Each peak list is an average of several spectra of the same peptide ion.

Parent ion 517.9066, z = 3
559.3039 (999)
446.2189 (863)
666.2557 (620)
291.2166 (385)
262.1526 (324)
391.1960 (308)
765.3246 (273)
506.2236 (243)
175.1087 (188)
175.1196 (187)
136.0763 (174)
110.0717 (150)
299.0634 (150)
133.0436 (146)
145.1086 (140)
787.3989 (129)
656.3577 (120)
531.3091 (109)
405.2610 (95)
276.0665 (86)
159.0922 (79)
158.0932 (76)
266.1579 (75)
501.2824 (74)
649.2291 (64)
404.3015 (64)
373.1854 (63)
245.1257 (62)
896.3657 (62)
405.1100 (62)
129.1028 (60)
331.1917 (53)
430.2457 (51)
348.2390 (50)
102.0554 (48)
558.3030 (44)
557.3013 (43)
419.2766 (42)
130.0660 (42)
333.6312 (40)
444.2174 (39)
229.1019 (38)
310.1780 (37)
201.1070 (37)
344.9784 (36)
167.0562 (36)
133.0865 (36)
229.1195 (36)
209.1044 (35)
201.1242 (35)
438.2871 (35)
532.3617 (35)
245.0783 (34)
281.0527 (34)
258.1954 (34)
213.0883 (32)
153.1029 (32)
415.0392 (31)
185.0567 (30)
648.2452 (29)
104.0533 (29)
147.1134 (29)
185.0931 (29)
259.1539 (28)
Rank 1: [iTRAQ4plex]-WDIPMVC[Carbamidomethyl]DESR
Confidence: firm
Modifications: an iTRAQ 4-plex tag on the N-terminus and carbamidomethylation on C7
Calculated monoisotopic mass: 1550.6979 Da
Share of listed intensity explained: 71%
Cleavages seen: 10 of 10
Order taken from the database: none
Ions assigned: 175.12 = y1, 262.15 = y2, 391.20 = y3, 506.22 = y4, 666.26 = y5, 333.63 = y5++, 765.32 = y6, 896.37 = y7, 331.19 = b1, 446.22 = b2, 559.30 = b3, 656.36 = b4, 787.40 = b5, 158.09 = y1-NH3, 245.13 = y2-NH3, 373.19 = y3-H2O, 648.25 = y5-H2O, 649.23 = y5-NH3, 531.31 = a3, 201.11 = int(PM-CO), 201.12 = int(DI-CO), 229.10 = int(PM), 229.12 = int(DI), 245.08 = int(DE), 276.07 = int(C[Carbamidomethyl]D), 405.11 = int(C[Carbamidomethyl]DE), 102.06 = E immonium, 104.05 = M immonium, 133.04 = C(cam) immonium, 159.09 = W immonium, 145.11 = intact tag

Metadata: Derived from Plasmodium falciparum. Acquired with HCD fragmentation.